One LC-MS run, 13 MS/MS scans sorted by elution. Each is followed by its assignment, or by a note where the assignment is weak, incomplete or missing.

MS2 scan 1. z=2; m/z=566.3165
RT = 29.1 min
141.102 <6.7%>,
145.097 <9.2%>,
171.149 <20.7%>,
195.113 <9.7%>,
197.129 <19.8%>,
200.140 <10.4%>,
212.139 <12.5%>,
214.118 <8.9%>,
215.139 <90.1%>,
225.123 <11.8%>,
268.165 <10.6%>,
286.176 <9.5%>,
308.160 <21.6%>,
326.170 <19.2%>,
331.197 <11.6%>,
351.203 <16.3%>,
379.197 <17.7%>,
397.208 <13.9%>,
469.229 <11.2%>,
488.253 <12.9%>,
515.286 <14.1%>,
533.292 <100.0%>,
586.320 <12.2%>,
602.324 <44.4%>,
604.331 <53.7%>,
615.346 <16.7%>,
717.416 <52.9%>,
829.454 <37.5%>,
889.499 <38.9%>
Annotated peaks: 215.139 is b2 | 604.331 is y5 | 717.416 is y6 | 197.129 is b2-H2O | 397.208 is b4-H2O | 586.320 is y5-H2O | 268.165 is b3-H2O | 286.176 is b3
First choice: LTAELQDTKL
Reliability: strong
Also possible: n/a
Molecular formula: C49H86N12O18
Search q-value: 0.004
Measured neutral mass: 1130.618 Da

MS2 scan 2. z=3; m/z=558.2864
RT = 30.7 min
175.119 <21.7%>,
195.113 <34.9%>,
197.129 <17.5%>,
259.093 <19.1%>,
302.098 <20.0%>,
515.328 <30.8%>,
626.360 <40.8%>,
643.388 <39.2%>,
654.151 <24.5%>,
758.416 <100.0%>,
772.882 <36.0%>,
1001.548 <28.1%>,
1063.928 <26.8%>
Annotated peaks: 758.416 is y6 | 626.360 is y5-NH3 | 643.388 is y5 | 772.882 is y13++ | 515.328 is y4 | 1001.548 is y8 | 175.119 is y1 | 302.098 is internal DGE | 259.093 is internal EE
First choice: KDGEEIDKN(deam)QINIR
Reliability: strong
Also possible: n/a
Molecular formula: C69H117N21O27
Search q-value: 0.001
Measured neutral mass: 1671.837 Da

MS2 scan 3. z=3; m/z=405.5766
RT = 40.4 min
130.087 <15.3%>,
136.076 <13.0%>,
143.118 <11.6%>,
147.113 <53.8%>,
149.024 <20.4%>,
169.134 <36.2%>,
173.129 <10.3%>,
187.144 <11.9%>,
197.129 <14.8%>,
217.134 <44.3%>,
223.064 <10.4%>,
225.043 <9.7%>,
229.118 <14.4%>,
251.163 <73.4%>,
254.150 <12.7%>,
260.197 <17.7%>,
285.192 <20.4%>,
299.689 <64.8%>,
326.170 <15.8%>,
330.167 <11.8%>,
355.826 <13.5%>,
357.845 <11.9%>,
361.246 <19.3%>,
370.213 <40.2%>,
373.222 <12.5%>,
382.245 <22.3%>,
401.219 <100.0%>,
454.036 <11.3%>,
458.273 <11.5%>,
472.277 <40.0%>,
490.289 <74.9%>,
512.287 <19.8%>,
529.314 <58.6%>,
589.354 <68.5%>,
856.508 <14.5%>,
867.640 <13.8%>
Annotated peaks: 401.219 is internal K(fo)PF | 490.289 is y4 | 589.354 is y5 | 529.314 is b4 | 147.113 is y1 | 472.277 is y4-H2O | 169.134 is internal PV-CO | 382.245 is b3 | 285.192 is b2 | 512.287 is b4-NH3 | 361.246 is y3 | 260.197 is y2 | 326.170 is internal PVE | 130.087 is y1-NH3 | 197.129 is internal PV | 229.118 is internal VE | 254.150 is internal K(fo)P | 330.167 is internal VET
First choice: KK(fo)PFPVETLK
Reliability: weak
Also possible: K(fo)KPFPVETLK - weak; (fo)-KKPFPVETLK - very weak
Measured neutral mass: 1213.708 Da

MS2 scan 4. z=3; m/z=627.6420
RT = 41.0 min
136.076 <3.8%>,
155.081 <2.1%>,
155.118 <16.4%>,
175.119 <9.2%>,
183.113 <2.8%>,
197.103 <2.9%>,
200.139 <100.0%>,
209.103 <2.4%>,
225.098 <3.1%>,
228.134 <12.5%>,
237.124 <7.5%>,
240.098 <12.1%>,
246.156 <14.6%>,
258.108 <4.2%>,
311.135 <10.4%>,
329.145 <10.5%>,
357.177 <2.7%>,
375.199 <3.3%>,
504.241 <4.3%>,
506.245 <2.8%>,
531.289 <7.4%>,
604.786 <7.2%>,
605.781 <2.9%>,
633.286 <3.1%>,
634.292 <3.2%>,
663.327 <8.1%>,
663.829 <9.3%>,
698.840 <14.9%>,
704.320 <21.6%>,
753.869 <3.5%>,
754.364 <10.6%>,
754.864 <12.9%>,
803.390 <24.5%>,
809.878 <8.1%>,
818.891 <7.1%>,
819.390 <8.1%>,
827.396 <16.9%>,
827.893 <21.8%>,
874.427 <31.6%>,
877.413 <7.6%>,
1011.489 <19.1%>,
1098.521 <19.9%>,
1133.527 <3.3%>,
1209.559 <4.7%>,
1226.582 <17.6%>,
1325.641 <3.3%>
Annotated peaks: 200.139 is a2 | 874.427 is y8 | 803.390 is y7 | 827.893 is y15++ M+1 | 704.320 is y6 | 1098.521 is y10 | 1011.489 is y9 | 1226.582 is y11 | 827.396 is y15++ | 698.840 is y13++ | 246.156 is y2 | 754.864 is y14-NH3++ M+1 | 228.134 is b2 | 240.098 is internal EQ-H2O | 754.364 is y14-NH3++ | 329.145 is internal EQA | 311.135 is internal EQA-H2O | 663.829 is y12++ M+1 | 175.119 is y1 | 809.878 is b15-NH3++ | 663.327 is y12++ | 819.390 is y15-NH3++ M+1 | 604.786 is y11-H2O++ | 818.891 is y15-NH3++ | 1209.559 is y11-NH3 | 504.241 is y4 | 258.108 is internal EQ | 753.869 is b14++ | 1325.641 is y12 | 375.199 is y3 | 225.098 is internal SH | 633.286 is y5 | 197.103 is internal SH-CO | 506.245 is y9++ | 357.177 is b3 | 209.103 is internal HA
First choice: (cam)-GIEQAVQSHAVAEEEAR
Reliability: moderate
Also possible: n/a
Measured neutral mass: 1879.904 Da

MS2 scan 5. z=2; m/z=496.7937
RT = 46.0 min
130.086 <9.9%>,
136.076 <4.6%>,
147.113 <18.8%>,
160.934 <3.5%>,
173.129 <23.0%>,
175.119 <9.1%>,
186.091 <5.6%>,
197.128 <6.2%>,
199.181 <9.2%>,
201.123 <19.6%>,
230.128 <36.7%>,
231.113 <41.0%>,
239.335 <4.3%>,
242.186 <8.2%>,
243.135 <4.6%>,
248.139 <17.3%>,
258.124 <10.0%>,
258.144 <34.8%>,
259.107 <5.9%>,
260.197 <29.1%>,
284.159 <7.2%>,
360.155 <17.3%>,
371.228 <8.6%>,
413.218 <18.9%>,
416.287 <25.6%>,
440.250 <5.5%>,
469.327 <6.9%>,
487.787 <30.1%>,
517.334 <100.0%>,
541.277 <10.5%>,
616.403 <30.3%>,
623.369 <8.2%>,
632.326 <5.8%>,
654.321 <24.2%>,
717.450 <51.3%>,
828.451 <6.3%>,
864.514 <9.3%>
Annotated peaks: 517.334 is y4 | 717.450 is y6 | 258.144 is internal TK(fo) | 616.403 is y5 | 487.787 is p-H2O++ | 260.197 is y2 | 416.287 is y3 | 173.129 is internal TV-CO | 201.123 is internal TV | 147.113 is y1 | 248.139 is a2 | 360.155 is b3-NH3 | 258.124 is b2-H2O | 130.086 is y1-NH3 | 864.514 is y7 | 371.228 is internal TK(fo)L | 242.186 is y2-H2O | 259.107 is b2-NH3
First choice: QFTVTK(fo)LK
Reliability: strong
Also possible: n/a
Molecular formula: C46H77N11O13
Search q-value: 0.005
Measured neutral mass: 991.573 Da

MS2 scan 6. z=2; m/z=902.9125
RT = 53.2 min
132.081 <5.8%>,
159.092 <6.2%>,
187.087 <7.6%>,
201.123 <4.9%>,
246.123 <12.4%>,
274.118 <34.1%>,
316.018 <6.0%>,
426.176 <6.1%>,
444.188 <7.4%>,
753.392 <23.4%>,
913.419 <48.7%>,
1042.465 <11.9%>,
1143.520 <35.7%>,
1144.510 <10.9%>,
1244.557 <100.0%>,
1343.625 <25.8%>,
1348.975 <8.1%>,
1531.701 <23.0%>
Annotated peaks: 1244.557 is y10 | 913.419 is y7 | 1143.520 is y9 | 274.118 is b2 | 1343.625 is y11 | 753.392 is y6 | 1531.701 is y13 | 246.123 is a2 | 1042.465 is y8 | 444.188 is b4-H2O | 159.092 is imm(W) | 201.123 is internal TV
First choice: SWSTVTTEC(cam)SK(fo)TSFR
Reliability: strong
Also possible: n/a
Molecular formula: C76H117N21O28S
Measured neutral mass: 1803.810 Da

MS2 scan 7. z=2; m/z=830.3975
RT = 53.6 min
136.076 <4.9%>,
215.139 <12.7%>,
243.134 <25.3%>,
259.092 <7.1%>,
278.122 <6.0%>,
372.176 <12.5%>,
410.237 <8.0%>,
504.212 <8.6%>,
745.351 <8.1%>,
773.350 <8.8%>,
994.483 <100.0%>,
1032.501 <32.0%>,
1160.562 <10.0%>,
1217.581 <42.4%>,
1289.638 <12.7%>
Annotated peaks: 1217.581 is y12 | 1032.501 is y9 | 243.134 is b2 | 215.139 is a2 | 372.176 is b3 | 1160.562 is y11 | 504.212 is y4 | 745.351 is y6 | 259.092 is internal EE
First choice: LEEAGGATSVQIEMN(-nh3)K
Reliability: very weak
Also possible: n/a
Measured neutral mass: 1658.780 Da

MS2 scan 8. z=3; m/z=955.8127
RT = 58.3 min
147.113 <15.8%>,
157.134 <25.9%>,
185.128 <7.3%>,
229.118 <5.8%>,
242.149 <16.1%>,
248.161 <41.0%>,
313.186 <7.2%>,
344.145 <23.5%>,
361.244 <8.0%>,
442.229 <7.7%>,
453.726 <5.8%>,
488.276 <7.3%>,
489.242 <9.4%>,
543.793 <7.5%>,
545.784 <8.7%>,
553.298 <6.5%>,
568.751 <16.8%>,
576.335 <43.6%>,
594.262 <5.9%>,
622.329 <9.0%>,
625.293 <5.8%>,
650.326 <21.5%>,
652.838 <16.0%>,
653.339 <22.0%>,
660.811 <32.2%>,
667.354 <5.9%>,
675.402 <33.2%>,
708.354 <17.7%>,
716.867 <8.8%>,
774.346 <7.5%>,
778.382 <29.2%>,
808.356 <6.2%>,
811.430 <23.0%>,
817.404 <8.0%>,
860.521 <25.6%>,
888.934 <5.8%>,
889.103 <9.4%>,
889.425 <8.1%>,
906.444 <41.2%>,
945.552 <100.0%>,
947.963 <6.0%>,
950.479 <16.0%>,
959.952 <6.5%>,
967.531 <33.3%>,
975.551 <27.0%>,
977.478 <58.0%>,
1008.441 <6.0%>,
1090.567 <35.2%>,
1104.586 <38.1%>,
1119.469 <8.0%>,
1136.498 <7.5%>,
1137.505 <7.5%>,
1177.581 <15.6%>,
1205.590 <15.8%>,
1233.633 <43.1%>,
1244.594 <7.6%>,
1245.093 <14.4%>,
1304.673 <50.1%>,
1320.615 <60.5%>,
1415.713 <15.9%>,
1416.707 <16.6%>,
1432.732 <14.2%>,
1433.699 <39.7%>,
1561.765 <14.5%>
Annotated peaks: 1320.615 is b12 | 977.478 is b9 | 1304.673 is y11 | 576.335 is y5 | 1233.633 is y10 | 906.444 is b8 | 248.161 is y2 | 1433.699 is b13 | 1104.586 is y9 | 1090.567 is b10 | 675.402 is y6 | 660.811 is b12++ | 778.382 is b7 | 975.551 is y8 | 157.134 is a2 | 860.521 is y7 | 344.145 is internal LDD | 653.339 is y11++ M+1 | 650.326 is b6 | 708.354 is b13-H2O++ | 242.149 is internal LQ | 652.838 is y11++ | 147.113 is y1 | 1205.590 is b11 | 1561.765 is b14 | 1245.093 is b22-NH3++ M+1 | 1432.732 is y12 | 489.242 is b9++ | 622.329 is a6 | 716.867 is y12++ | 545.784 is b10++ | 889.425 is b8-NH3 | 361.244 is y3 | 442.229 is b4 | 1244.594 is b22-NH3++ | 543.793 is y9-H2O++ | 185.128 is b2 | 488.276 is y8++ | 313.186 is b3 | 453.726 is b8++ | 229.118 is internal LD
First choice: ALQEAHQQALDDLQAEEDK(cam)VNTLTK
Reliability: strong
Also possible: n/a
Molecular formula: C120H197N35O46
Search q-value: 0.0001
Measured neutral mass: 2864.416 Da

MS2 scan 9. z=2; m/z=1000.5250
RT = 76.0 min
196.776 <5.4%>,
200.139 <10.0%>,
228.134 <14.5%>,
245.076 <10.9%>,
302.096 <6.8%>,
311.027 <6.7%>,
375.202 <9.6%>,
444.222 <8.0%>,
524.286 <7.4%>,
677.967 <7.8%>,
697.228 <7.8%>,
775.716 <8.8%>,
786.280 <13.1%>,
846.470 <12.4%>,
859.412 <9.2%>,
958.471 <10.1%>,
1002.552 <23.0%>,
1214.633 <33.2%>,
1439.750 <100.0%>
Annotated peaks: 1439.750 is y14 | 1214.633 is y11 | 1002.552 is y9 | 228.134 is b2 | 846.470 is y8 | 200.139 is a2 | 375.202 is b3 | 444.222 is b4-H2O
First choice: NLFSVPGAPDK(fo)PTVSSVTR
Reliability: weak
Also possible: n/a
Measured neutral mass: 1999.035 Da

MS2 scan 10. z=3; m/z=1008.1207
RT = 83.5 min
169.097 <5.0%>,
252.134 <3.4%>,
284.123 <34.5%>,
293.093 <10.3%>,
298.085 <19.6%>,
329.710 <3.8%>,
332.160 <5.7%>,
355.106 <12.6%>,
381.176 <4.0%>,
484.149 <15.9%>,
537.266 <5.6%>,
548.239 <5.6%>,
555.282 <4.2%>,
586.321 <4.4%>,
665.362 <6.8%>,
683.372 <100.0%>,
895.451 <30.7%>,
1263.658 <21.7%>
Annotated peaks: 683.372 is y6 | 284.123 is internal PGE | 895.451 is y8 | 1263.658 is y12 | 298.085 is b3 | 484.149 is b5 | 355.106 is b4 | 665.362 is y6-H2O | 332.160 is internal PAY | 537.266 is internal PPENV | 548.239 is internal PAYTD | 169.097 is internal PA | 586.321 is y5 | 381.176 is internal PGEP
First choice: C(pyrocam)GPGEPAYTDEPVNMSAPATVPDPPENVK
Reliability: very weak
Also possible: n/a
Measured neutral mass: 3021.340 Da

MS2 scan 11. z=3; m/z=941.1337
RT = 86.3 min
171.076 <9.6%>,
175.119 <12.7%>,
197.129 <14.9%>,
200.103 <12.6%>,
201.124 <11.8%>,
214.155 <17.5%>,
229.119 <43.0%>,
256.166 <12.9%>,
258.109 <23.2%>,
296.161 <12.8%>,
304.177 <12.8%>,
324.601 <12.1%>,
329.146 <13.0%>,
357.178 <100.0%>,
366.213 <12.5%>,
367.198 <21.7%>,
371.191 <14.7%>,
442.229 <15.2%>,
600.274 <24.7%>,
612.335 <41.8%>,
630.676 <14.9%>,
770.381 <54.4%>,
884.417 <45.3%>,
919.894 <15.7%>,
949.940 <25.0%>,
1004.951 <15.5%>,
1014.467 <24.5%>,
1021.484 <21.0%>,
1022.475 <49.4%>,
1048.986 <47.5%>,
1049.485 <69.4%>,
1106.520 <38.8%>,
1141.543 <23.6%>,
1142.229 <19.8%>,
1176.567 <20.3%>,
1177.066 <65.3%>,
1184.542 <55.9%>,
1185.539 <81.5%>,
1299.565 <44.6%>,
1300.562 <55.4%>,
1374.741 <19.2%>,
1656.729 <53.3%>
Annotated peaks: 357.178 is b3 | 1185.539 is y10 M+1 | 1049.485 is y18++ M+1 | 1184.542 is y10 | 1300.562 is y11 M+1 | 770.381 is y7-NH3 | 1048.986 is y18++ | 884.417 is y8 | 1299.565 is y11 | 229.119 is b2 | 612.335 is b6 | 600.274 is y5-NH3 | 258.109 is internal EQ | 1021.484 is y9 | 1176.567 is y21++ | 1004.951 is y17-NH3++ | 442.229 is internal EQIA | 371.191 is internal EQI | 329.146 is internal AQE | 256.166 is internal IAA | 175.119 is y1 | 200.103 is internal AQ | 201.124 is a2
First choice: VEQIAAIAQELNELDYHD(-h2o)AVNVNDR
Reliability: very weak
Also possible: VEQIAAIAQELNELDYHDAVNVND(-h2o)R - very weak
Measured neutral mass: 2820.379 Da

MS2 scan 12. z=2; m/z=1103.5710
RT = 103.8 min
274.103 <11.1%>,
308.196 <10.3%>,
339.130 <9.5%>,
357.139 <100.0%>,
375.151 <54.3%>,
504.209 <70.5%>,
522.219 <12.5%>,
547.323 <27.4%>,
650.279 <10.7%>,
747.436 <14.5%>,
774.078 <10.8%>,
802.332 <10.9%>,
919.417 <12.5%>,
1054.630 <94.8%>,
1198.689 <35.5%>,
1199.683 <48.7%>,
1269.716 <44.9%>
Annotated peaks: 357.139 is b4-H2O | 1054.630 is y9 | 504.209 is b5-H2O | 375.151 is b4 | 1199.683 is y11 M+1 | 1269.716 is y12 | 1198.689 is y11 | 547.323 is y4 | 747.436 is y6 | 522.219 is b5 | 919.417 is b9-H2O | 274.103 is b3 | 650.279 is b6 | 308.196 is internal PPI
First choice: (fo)-SSATFQSTVAGSPPISITWLK
Reliability: very weak
Also possible: n/a
Measured neutral mass: 2205.127 Da

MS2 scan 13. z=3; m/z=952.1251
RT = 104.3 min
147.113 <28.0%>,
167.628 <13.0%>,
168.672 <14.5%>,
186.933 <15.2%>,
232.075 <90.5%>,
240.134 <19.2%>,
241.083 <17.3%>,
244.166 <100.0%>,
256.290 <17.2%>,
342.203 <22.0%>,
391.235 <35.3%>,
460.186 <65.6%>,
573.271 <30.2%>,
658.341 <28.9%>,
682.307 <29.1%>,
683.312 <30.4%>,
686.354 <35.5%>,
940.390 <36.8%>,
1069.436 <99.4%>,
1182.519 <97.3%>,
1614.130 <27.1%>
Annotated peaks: 244.166 is y2 | 1069.436 is y8 | 1182.519 is y9 | 232.075 is b2 | 460.186 is b4 | 940.390 is y7 | 686.354 is b6 | 391.235 is y3 | 683.312 is y11-NH3++ | 573.271 is b5 | 682.307 is y5 | 147.113 is y1 | 342.203 is internal IDL
First choice: AC(cam)IDLIEKPMGIMSILEEEC(cam)MFPK
Reliability: strong
Also possible: n/a
Molecular formula: C124H204N28O38S5
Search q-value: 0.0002
Measured neutral mass: 2853.353 Da

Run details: Sampled organism(s): Mus musculus. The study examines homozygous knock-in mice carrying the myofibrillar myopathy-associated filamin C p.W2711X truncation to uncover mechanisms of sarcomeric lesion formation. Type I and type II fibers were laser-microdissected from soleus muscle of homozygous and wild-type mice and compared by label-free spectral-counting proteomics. Sample details: material: soleus muscle fiber sarcoplasm, laser-microdissected; extract: tryptic digest. Digested with trypsin. Acquisition was done on Q Exactive.